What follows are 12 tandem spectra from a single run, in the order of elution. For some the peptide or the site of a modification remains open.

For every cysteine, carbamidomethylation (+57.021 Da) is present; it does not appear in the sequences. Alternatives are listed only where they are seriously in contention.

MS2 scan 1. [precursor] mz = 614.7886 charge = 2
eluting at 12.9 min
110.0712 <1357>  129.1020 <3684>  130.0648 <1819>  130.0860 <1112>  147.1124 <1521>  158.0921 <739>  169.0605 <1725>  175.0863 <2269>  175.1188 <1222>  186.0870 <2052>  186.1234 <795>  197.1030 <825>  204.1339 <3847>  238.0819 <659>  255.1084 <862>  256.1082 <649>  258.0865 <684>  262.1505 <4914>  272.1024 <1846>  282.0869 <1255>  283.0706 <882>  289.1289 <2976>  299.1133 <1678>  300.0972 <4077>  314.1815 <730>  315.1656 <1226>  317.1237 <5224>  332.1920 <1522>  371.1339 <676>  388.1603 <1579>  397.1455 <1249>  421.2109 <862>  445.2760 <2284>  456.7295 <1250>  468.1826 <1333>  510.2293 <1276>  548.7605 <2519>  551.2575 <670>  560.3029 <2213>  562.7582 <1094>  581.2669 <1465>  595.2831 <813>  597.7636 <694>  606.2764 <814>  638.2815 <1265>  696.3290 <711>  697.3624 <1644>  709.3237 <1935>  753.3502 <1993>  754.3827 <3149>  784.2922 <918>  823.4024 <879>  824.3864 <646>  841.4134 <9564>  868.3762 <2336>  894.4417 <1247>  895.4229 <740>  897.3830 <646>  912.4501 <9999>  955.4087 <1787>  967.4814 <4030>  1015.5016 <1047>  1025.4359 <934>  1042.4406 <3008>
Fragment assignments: 147.1124 y1 +K; 204.1339 y2 +G; 332.1920 y3 +Q; 445.2760 y4 +L; 560.3029 y5 +D; 697.3624 y6 +H; 754.3827 y7 +G; 841.4134 y8 +S; 421.2109 y8^2+; 912.4501 y9 +A; 456.7295 y9^2+; 317.1237 b2 +NW[Oxidation]; 388.1603 b3 +A; 784.2922 b7; 897.3830 b8 +L; 1025.4359 b9 +Q; 129.1020 y1-H2O; 130.0860 y1-NH3; 186.1234 y2-H2O; 314.1815 y3-H2O; 315.1656 y3-NH3; 823.4024 y8-H2O; 824.3864 y8-NH3; 894.4417 y9-H2O; 895.4229 y9-NH3; 548.7605 y10-H2O^2+; 299.1133 b2-H2O; 300.0972 b2-NH3; 371.1339 b3-NH3; 289.1289 a2; 606.2764 p-NH3^2+; 158.0921 QG-CO internal; 186.0870 QG internal; 397.1455 SGHD internal; 110.0712 Imm-H
Candidates:
1) NW[Oxidation]ASGHDLQGK 75%

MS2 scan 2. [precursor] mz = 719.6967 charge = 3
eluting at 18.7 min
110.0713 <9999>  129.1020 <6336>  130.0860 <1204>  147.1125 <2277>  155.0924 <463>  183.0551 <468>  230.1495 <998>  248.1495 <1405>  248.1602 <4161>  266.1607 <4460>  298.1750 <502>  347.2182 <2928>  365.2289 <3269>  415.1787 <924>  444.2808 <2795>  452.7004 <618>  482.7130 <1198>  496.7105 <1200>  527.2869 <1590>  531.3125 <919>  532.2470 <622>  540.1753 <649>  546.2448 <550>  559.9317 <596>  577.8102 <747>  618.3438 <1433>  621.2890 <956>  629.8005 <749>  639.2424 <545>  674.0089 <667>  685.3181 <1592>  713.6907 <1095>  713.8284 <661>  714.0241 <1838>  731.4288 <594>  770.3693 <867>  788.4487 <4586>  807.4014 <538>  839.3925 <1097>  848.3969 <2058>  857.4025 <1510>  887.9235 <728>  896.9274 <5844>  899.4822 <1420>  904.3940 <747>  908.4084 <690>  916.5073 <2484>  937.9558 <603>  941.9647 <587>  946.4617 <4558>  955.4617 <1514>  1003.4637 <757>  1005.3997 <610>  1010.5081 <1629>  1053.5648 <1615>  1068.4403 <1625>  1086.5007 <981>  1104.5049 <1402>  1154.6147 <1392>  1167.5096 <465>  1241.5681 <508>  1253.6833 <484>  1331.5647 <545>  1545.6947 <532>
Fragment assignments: none made
Candidates: no reliable match

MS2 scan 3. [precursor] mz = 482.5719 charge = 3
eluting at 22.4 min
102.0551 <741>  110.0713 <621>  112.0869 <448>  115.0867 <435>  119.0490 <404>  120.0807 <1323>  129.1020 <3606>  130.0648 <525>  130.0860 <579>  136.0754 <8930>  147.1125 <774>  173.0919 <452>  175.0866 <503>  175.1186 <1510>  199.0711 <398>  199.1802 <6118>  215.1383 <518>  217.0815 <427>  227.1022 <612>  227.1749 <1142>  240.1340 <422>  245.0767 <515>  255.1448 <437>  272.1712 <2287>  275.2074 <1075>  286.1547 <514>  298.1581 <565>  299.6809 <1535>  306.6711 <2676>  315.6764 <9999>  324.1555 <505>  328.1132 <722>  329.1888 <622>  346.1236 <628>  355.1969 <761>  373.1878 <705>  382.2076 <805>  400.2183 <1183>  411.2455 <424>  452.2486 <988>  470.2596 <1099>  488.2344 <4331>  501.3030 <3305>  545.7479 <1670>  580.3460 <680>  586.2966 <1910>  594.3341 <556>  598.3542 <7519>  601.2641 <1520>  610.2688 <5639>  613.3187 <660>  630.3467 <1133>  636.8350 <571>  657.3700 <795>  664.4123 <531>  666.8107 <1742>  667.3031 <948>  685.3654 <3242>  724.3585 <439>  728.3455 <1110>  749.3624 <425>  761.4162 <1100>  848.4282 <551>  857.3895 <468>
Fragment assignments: 175.1186 y1 +R; 272.1712 y2 +P; 630.3467 y4 +W[Oxidation]R; 315.6764 y4^2+; 373.1878 y5^2+ +D; 488.2344 y7^2+ +TE; 545.7479 y8^2+ +D; 610.2688 y9^2+ +E; 666.8107 y10^2+ +I; 227.1749 b2 +LI; 255.1448 y2-NH3; 411.2455 y3-NH3; 613.3187 y4-NH3; 728.3455 y5-NH3; 857.3895 y6-NH3; 601.2641 y9-H2O^2+; 199.1802 a2; 199.0711 DT-H2O internal; 217.0815 DT internal; 245.0767 ED internal; 328.1132 EDT-H2O internal; 346.1236 EDT internal; 102.0551 Imm-E; 112.0869 Imm-R-NH3
Candidates:
1) LIEDTEDW[Oxidation]RPR 75%

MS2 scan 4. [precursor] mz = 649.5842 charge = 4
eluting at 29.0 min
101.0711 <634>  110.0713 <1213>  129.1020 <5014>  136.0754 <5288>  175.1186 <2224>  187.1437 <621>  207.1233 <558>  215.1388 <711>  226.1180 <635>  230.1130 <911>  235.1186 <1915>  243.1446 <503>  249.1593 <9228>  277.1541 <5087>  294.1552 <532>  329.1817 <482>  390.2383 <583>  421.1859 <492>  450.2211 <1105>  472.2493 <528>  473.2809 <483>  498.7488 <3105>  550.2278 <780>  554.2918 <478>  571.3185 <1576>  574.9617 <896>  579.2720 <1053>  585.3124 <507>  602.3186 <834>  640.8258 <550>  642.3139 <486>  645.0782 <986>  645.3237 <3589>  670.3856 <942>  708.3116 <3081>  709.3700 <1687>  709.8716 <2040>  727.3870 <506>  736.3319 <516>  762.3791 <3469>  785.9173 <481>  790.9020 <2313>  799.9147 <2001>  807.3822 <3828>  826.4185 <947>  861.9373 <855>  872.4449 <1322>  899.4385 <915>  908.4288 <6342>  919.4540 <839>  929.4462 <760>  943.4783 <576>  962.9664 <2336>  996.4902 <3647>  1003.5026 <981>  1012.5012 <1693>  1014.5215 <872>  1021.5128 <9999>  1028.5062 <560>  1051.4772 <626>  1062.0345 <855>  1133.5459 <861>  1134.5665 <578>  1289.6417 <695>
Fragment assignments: 175.1186 y1 +R; 421.1859 y3 +MD; 550.2278 y4 +E; 762.3791 y6 +IV; 899.4385 y7 +H; 450.2211 y7^2+; 996.4902 y8 +P; 498.7488 y8^2+; 1133.5459 y9 +H; 1289.6417 y11 +GV; 645.3237 y11^2+; 709.3700 y12^2+ +K; 790.9020 y13^2+ +Y; 826.4185 y14^2+ +A; 861.9373 y15^2+ +A; 574.9617 y15^3+; 919.4540 y16^2+ +D; 962.9664 y17^2+ +S; 642.3139 y17^3+; 1012.5012 y18^2+ +V; 1062.0345 y19^2+ +V; 243.1446 b2 +KN; 472.2493 b4 +TQ; 571.3185 b5 +V; 670.3856 b6 +V; 872.4449 b8 +SD; 943.4783 b9 +A; 1014.5215 b10 +A; 799.9147 b15^2+; 1003.5026 y18-H2O^2+; 226.1180 b2-NH3; 554.2918 b5-NH3; 277.1541 b5-H2O^2+; 645.0782 p-NH3^4+; 207.1233 HP-CO internal; 230.1130 TQ internal; 235.1186 HP internal; 294.1552 GVH internal; 329.1817 TQV internal; 101.0711 Imm-Q; 110.0713 Imm-H; 136.0754 Imm-Y; 709.8716 y12^2+ isotope
Candidates:
1) KNTQVVSDAAYKGVHPHIVEMDR as its M+1 isotope 99%
Explained intensity: 58%

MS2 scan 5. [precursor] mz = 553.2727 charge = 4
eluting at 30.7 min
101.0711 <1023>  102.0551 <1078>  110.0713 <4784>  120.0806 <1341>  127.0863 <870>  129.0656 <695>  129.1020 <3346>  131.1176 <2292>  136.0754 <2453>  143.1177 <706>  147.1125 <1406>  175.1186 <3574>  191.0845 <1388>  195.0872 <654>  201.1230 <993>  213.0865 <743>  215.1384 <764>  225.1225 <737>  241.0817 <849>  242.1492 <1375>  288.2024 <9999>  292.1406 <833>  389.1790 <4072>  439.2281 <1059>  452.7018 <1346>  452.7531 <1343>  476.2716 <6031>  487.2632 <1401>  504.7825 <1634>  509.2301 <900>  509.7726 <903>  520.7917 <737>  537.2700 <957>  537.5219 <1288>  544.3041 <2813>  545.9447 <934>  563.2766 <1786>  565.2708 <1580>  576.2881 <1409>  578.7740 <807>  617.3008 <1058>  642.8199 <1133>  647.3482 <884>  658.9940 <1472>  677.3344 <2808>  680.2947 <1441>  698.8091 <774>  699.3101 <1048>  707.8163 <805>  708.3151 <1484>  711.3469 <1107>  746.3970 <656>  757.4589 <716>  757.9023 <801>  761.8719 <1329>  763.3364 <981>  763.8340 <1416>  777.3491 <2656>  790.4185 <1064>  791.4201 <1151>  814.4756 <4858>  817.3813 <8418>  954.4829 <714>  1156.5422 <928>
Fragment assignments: 175.1186 y1 +R; 565.2708 y4 +AW[Dioxidation]T; 680.2947 y5 +D; 777.3491 y6 +P; 389.1790 y6^2+; 642.8199 y10^2+; 711.3469 y11^2+ +H; 761.8719 y12^2+ +T; 545.9447 y13^3+ +L; 191.0845 a2; 537.2700 p-CH4SO^4+; 101.0711 Imm-Q; 102.0551 Imm-E; 110.0713 Imm-H; 537.5219 p-CH4SO^4+ isotope
Candidates:
1) M[Oxidation]AQEVLTHLKEHPDAW[Dioxidation]TR 40%

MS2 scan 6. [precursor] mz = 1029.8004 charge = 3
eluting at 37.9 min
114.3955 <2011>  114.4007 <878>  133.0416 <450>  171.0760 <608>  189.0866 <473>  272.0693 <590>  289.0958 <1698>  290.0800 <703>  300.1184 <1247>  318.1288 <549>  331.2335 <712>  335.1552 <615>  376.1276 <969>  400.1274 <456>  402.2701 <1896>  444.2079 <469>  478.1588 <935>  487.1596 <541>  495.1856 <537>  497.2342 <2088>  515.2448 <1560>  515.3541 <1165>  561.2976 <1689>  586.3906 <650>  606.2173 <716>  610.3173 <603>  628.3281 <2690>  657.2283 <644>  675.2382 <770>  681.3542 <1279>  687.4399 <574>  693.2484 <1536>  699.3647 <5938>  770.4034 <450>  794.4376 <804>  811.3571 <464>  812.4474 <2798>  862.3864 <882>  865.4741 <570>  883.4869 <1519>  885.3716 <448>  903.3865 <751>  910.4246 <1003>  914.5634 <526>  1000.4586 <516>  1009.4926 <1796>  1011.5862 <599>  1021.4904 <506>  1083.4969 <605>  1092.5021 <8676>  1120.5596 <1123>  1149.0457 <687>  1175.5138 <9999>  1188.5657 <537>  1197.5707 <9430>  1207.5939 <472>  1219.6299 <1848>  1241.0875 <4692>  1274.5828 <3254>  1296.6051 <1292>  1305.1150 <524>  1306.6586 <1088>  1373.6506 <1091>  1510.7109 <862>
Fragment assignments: 561.2976 y5; 862.3864 y8 +GED; 1175.5138 y11 +PSE; 1274.5828 y12 +V; 1373.6506 y13 +V; 1510.7109 y14 +H; 1092.5021 y21^2+; 1149.0457 y22^2+ +L; 1197.5707 y23^2+ +P; 1241.0875 y24^2+ +S; 1305.1150 y25^2+ +Q; 189.0866 b2 +TS; 318.1288 b3 +E; 478.1588 b4 +C; 606.2173 b5 +Q; 693.2484 b6 +S; 903.3865 b8 +PL; 1083.4969 y21-H2O^2+; 1188.5657 y23-H2O^2+; 1296.6051 y25-NH3^2+; 171.0760 b2-H2O; 300.1184 b3-H2O; 675.2382 b6-H2O; 885.3716 b8-H2O; 272.0693 EC-H2O internal; 289.0958 CQ internal; 290.0800 EC internal; 376.1276 CQS internal; 133.0416 Imm-C(cam)
Candidates:
1) TSECQSPLPSTATSEHVVPSEGEDLGSER as its M+1 isotope 99%
Explained intensity: 58%

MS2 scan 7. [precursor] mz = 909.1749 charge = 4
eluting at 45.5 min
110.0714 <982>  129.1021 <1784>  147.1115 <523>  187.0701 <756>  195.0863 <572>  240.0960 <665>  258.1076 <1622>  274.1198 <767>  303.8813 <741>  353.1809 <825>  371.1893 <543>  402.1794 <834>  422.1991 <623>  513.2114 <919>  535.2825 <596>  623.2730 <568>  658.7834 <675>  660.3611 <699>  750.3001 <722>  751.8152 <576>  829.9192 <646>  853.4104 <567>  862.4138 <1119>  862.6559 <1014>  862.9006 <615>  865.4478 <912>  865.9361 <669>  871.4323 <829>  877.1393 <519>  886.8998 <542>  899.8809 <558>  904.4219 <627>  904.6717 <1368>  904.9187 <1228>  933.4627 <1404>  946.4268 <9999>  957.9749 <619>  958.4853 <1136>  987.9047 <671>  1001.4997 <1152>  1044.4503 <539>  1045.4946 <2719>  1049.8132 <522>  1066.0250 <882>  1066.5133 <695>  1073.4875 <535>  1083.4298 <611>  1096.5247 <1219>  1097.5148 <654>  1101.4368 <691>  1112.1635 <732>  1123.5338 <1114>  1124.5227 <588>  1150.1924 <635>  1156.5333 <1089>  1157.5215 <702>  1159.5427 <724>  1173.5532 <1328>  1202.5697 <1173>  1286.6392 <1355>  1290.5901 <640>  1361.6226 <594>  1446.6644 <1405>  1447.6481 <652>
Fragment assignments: 147.1115 y1 +K; 660.3611 y5; 862.4138 y7 +SD; 933.4627 y8 +A; 1096.5247 y9 +Y; 1290.5901 y11 +GH; 1361.6226 y12 +A; 829.9192 y15^2+ +LLA; 865.4478 y16^2+ +A; 957.9749 y18^2+ +GQ; 1001.4997 y19^2+ +S; 1066.0250 y20^2+ +E; 1123.5338 y21^2+ +D; 1202.5697 y23^2+ +SA; 1049.8132 y29^3+; 1073.4875 y30^3+ +A; 187.0701 b2 +GE; 623.2730 b6; 1101.4368 b10; 658.7834 b12^2+ +KS; 751.8152 b14^2+ +AD; 987.9047 b19^2+; 1044.4503 b20^2+ +L; 129.1021 y1-H2O; 1083.4298 b10-H2O; 904.4219 p-H2O^4+; 904.6717 p-NH3^4+; 110.0714 Imm-H; 904.9187 p-NH3^4+ isotope
Candidates:
1) GEIDAHEDSFKSADESGQALLAAGHYASDEVREK as its M+1 isotope 99%
Explained intensity: 39%

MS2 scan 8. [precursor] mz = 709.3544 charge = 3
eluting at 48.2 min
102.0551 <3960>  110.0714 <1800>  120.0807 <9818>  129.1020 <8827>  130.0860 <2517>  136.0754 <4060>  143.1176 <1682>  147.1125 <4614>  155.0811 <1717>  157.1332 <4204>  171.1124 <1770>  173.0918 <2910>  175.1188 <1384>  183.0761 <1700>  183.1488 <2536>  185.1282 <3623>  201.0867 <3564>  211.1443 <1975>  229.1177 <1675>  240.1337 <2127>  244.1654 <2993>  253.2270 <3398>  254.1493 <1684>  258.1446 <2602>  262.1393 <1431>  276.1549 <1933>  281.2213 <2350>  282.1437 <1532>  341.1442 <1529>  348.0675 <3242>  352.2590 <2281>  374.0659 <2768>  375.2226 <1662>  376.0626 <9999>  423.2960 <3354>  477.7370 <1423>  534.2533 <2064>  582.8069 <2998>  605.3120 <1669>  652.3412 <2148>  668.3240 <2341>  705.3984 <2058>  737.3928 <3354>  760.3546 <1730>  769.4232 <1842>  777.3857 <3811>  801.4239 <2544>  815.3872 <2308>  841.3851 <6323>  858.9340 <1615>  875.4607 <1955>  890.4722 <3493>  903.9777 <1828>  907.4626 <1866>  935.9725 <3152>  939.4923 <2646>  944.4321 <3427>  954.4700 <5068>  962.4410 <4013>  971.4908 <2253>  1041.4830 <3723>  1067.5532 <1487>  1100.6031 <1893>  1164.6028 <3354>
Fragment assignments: 147.1125 y1 +K; 262.1393 y2 +D; 841.3851 y6; 954.4700 y7 +L; 477.7370 y7^2+; 1067.5532 y8 +L; 1164.6028 y9 +P; 582.8069 y9^2+; 201.0867 b2 +EA; 962.4410 b8; 129.1020 y1-H2O; 130.0860 y1-NH3; 777.3857 y6-CH4SO; 890.4722 y7-CH4SO; 1100.6031 y9-CH4SO; 183.0761 b2-H2O; 282.1437 b3-H2O; 668.3240 b6-H2O; 815.3872 b7-H2O; 944.4321 b8-H2O; 1041.4830 b9-H2O; 102.0551 a1; 173.0918 a2; 534.2533 EKEF internal; 120.0807 Imm-F
Candidates:
1) EAVEKEFEPLLNW[Trp->Kynurenin]M[Oxidation]KDK 40%

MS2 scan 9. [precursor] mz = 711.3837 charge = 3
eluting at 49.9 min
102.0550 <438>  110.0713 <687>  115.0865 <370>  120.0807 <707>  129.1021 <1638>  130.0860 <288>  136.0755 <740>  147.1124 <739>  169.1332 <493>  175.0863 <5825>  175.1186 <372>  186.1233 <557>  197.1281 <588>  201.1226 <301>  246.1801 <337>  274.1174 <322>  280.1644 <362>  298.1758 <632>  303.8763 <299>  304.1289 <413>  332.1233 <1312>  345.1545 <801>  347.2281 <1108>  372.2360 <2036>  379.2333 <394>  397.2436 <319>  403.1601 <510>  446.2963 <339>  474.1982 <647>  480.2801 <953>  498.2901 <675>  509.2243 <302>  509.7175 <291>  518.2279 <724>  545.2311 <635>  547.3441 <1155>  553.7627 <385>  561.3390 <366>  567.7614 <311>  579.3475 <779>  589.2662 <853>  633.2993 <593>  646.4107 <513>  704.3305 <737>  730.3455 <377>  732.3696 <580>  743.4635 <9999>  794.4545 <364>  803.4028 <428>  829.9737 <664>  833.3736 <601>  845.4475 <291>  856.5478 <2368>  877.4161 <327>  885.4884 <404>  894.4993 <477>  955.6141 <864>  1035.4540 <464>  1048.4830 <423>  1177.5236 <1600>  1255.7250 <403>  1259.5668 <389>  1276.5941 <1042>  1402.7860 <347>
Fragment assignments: 147.1124 y1 +K; 246.1801 y2 +V; 347.2281 y3 +T; 446.2963 y4 +V; 547.3441 y5 +T; 646.4107 y6 +V; 743.4635 y7 +P; 372.2360 y7^2+; 856.5478 y8 +I; 955.6141 y9 +V; 1255.7250 y12 +GNE; 1402.7860 y13 +F; 794.4545 y15^2+ +GK; 829.9737 y16^2+ +A; 894.4993 y17^2+ +E; 345.1545 b3 +AAW[Oxidation]; 474.1982 b4 +E; 545.2311 b5 +A; 730.3455 b7 +GK; 877.4161 b8 +F; 1048.4830 b10 +GN; 1177.5236 b11 +E; 589.2662 b11^2+; 1276.5941 b12 +V; 129.1021 y1-H2O; 130.0860 y1-NH3; 885.4884 y17-H2O^2+; 1259.5668 b12-NH3; 115.0865 a2; 169.1332 PV-CO internal; 186.1233 GK internal; 197.1281 PV internal; 201.1226 VT internal; 274.1174 AW[Oxidation] internal; 280.1644 PVT-H2O internal; 298.1758 PVT internal; 304.1289 W[Oxidation]E-CO internal; 332.1233 W[Oxidation]E internal; 397.2436 PVTV internal; 403.1601 AW[Oxidation]E internal; 498.2901 PVTVT internal; 102.0550 Imm-E; 120.0807 Imm-F
Candidates:
1) AAW[Oxidation]EAGKFGNEVIPVTVTVK 75%

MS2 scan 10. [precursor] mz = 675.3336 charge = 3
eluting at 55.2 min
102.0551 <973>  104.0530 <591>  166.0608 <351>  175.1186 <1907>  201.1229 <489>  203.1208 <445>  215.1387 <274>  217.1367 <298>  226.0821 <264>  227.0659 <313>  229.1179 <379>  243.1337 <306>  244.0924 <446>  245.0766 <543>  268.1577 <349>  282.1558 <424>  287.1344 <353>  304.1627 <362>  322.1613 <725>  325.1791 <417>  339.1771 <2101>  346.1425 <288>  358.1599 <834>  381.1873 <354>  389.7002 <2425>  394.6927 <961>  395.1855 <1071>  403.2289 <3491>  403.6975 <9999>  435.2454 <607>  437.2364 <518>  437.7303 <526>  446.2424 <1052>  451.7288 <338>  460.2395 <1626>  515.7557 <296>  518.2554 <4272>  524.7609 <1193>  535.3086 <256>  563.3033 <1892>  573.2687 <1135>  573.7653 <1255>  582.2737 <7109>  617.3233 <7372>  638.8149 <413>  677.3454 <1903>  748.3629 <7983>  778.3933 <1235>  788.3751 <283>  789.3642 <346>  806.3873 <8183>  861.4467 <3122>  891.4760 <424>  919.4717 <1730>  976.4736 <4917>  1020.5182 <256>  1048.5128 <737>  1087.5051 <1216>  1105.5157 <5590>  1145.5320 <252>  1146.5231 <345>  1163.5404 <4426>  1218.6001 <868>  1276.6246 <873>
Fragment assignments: 175.1186 y1 +R; 304.1627 y2 +E; 403.2289 y3 +V; 518.2554 y4 +D; 617.3233 y5 +V; 748.3629 y6 +M; 861.4467 y7 +L; 976.4736 y8 +D; 1105.5157 y9 +E; 1218.6001 y10 +I; 166.0608 b1 +[Formyl]-H; 322.1613 b2 +R; 435.2454 b3 +L; 563.3033 b4 +Q; 282.1558 b4^2+; 677.3454 b5 +N; 339.1771 b5^2+; 806.3873 b6 +E; 403.6975 b6^2+; 919.4717 b7 +I; 460.2395 b7^2+; 1048.5128 b8 +E; 524.7609 b8^2+; 1163.5404 b9 +D; 582.2737 b9^2+; 1276.6246 b10 +L; 638.8149 b10^2+; 287.1344 y2-NH3; 1087.5051 y9-H2O; 788.3751 b6-H2O; 789.3642 b6-NH3; 394.6927 b6-H2O^2+; 395.1855 b6-NH3^2+; 451.7288 b7-NH3^2+; 515.7557 b8-H2O^2+; 1145.5320 b9-H2O; 1146.5231 b9-NH3; 573.2687 b9-H2O^2+; 573.7653 b9-NH3^2+; 535.3086 a4; 778.3933 a6; 891.4760 a7; 1020.5182 a8; 201.1229 DL-CO internal; 215.1387 EI-CO internal; 226.0821 NE-H2O internal; 227.0659 ED-H2O internal; 229.1179 DL internal; 243.1337 EI internal; 244.0924 NE internal; 245.0766 ED internal; 346.1425 MVD internal; 358.1599 IED internal; 102.0551 Imm-E; 104.0530 Imm-M
Candidates:
1) [Formyl]-HRLQNEIEDLMVDVER 90%
Explained intensity: 94%

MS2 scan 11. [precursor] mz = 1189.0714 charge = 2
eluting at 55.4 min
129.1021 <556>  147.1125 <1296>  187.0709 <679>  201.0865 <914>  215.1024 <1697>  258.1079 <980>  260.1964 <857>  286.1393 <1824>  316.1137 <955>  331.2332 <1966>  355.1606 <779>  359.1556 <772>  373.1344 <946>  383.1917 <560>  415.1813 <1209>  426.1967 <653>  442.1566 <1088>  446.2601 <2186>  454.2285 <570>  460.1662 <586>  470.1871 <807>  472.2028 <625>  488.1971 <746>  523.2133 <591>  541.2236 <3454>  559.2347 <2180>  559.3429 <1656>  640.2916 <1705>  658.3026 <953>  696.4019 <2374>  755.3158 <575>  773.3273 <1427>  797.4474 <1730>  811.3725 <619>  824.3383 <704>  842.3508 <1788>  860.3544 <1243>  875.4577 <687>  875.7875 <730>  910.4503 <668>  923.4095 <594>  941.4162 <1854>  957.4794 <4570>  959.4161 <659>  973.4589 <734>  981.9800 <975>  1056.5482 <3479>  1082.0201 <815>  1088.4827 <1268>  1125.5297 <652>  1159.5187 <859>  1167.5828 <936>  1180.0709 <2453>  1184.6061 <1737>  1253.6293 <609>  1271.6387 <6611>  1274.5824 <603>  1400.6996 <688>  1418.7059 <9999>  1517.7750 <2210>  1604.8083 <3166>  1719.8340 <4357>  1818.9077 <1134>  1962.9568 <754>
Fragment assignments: 147.1125 y1 +K; 260.1964 y2 +L; 331.2332 y3 +A; 446.2601 y4 +D; 559.3429 y5 +L; 696.4019 y6 +H; 797.4474 y7 +T; 957.4794 y8 +C; 1056.5482 y9 +V; 1184.6061 y10 +Q; 1271.6387 y11 +S; 1418.7059 y12 +F; 1517.7750 y13 +V; 1604.8083 y14 +S; 1719.8340 y15 +D; 1818.9077 y16 +V; 1962.9568 y18 +GS; 981.9800 y18^2+; 1082.0201 y20^2+ +AE; 215.1024 b2 +VN[Deamidated]; 286.1393 b3 +A; 415.1813 b4 +E; 472.2028 b5 +G; 559.2347 b6 +S; 658.3026 b7 +V; 773.3273 b8 +D; 860.3544 b9 +S; 129.1021 y1-H2O; 1167.5828 y10-NH3; 1253.6293 y11-H2O; 1400.6996 y12-H2O; 973.4589 y18-NH3^2+; 541.2236 b6-H2O; 640.2916 b7-H2O; 755.3158 b8-H2O; 842.3508 b9-H2O; 941.4162 b10-H2O; 1088.4827 b11-H2O; 1180.0709 p-H2O^2+; 187.0709 N[Deamidated]A internal; 201.0865 AE internal; 258.1079 AEG internal; 316.1137 N[Deamidated]AE internal; 359.1556 GSVD internal; 373.1344 N[Deamidated]AEG internal
Candidates:
1) VN[Deamidated]AEGSVDSVFSQVCTHLDALK 98%
Explained intensity: 87%

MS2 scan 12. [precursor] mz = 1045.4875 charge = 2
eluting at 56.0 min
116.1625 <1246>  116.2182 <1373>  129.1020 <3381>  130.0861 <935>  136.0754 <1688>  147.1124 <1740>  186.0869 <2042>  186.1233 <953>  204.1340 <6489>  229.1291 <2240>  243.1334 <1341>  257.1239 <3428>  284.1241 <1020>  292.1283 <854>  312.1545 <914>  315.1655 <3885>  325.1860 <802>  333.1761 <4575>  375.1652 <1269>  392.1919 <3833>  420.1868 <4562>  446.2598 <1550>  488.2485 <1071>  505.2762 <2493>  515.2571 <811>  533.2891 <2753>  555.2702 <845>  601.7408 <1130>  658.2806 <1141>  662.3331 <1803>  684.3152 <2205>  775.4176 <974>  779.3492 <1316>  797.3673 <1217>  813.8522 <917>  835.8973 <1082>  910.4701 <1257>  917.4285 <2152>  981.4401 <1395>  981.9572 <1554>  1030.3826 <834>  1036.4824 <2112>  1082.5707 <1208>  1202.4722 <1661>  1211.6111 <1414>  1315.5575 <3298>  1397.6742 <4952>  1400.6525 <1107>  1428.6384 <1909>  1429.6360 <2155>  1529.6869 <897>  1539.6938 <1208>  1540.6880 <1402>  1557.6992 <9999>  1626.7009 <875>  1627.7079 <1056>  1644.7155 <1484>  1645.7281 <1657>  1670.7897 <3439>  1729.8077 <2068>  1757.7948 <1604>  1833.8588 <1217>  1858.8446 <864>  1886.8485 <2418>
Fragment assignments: 147.1124 y1 +K; 204.1340 y2 +G; 333.1761 y3 +E; 446.2598 y4 +I; 533.2891 y5 +S; 662.3331 y6 +E; 775.4176 y7 +I; 1397.6742 y13; 779.3492 y14^2+ +C; 1670.7897 y15 +I; 835.8973 y15^2+; 1833.8588 y16 +Y; 917.4285 y16^2+; 186.0869 b3 +GAG; 257.1239 b4 +A; 420.1868 b5 +Y; 1030.3826 b10; 1202.4722 b12 +TA; 1315.5575 b13 +L; 1428.6384 b14 +I; 1644.7155 b16 +ES; 1757.7948 b17 +I; 1886.8485 b18 +E; 129.1020 y1-H2O; 130.0861 y1-NH3; 186.1233 y2-H2O; 315.1655 y3-H2O; 1540.6880 y14-NH3; 515.2571 b6-H2O; 1626.7009 b16-H2O; 229.1291 a4; 392.1919 a5; 1400.6525 a14; 1729.8077 a17; 1858.8446 a18; 1036.4824 p-H2O^2+; 243.1334 IE internal; 292.1283 GAY internal; 136.0754 Imm-Y; 1429.6360 b14 isotope; 1627.7079 b16-H2O isotope; 1645.7281 b16 isotope
Candidates:
1) GAGAYICGEETALIESIEGK and a sodium ion in place of a proton (+21.982 Da), position not fixed by the fragments 90%

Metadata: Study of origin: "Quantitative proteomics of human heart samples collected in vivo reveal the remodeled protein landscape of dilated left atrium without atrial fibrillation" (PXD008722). Source species: Homo sapiens. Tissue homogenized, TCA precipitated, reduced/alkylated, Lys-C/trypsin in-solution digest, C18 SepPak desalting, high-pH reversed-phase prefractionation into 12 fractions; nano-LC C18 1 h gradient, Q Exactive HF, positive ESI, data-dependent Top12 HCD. Conditions of this sample: material: right atrium biopsy; clinical group: mitral valve regurgitation; fraction: 2. Digestion enzyme: trypsin. Acquired with HCD fragmentation.